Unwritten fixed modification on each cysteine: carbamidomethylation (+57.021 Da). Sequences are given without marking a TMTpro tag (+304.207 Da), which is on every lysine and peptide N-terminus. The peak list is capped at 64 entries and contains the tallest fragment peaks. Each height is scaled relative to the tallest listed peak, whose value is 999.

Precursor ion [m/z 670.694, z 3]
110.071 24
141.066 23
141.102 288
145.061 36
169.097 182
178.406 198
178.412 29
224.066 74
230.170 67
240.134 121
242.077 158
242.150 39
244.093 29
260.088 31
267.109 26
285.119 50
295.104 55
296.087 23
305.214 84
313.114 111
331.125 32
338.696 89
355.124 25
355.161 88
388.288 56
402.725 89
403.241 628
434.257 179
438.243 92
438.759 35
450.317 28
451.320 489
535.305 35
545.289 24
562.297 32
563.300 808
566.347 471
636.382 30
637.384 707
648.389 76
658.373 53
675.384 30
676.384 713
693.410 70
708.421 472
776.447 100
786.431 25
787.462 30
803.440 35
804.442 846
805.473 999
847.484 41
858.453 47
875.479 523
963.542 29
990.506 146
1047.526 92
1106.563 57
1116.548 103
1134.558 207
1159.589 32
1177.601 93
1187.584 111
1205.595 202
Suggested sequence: EELQAN[Deamidated]GSAPAADK
Estimated probability: 99%
Competing matches: none in contention
Molecular formula: C73[13C]14H142N18[15N]4O31
Intensity explained: 88%
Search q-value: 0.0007
Precursor neutral mass: 2009.060 Da
Order not fixed by the main ion series: none
Labelled peaks: 141.102: internal AP-CO | 145.061: internal GS | 169.097: internal AP | 240.134: internal APA | 242.077: internal N[Deamidated]GS-H2O | 242.150: internal LQ | 244.093: internal AN[Deamidated]G | 260.088: internal N[Deamidated]GS | 305.214: tag ion | 331.125: internal AN[Deamidated]GS | 355.161: internal PAAD | 403.241: y5 2+ | 434.257: b1 | 438.759: y6 2+ | 451.320: y1 | 535.305: a2 | 545.289: b2-H2O | 563.300: b2 | 566.347: y2 | 637.384: y3 | 648.389: a3 | 658.373: b3-H2O | 676.384: b3 | 708.421: y4 | 776.447: a4 | 786.431: b4-H2O | 787.462: y5-H2O | 804.442: b4 | 805.473: y5 | 847.484: a5 | 858.453: b5-NH3 | 875.479: b5 | 963.542: y7 | 990.506: b6 | 1047.526: b7 | 1106.563: a8 | 1116.548: b8-H2O | 1134.558: b8 | 1177.601: a9 | 1187.584: b9-H2O | 1205.595: b9

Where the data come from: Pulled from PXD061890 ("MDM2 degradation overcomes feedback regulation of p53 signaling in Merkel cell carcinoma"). The origin of the sample is Homo sapiens. Digestion protease: trypsin. Tandem mass spectra were obtained on Orbitrap Fusion Lumos by means of HCD fragmentation.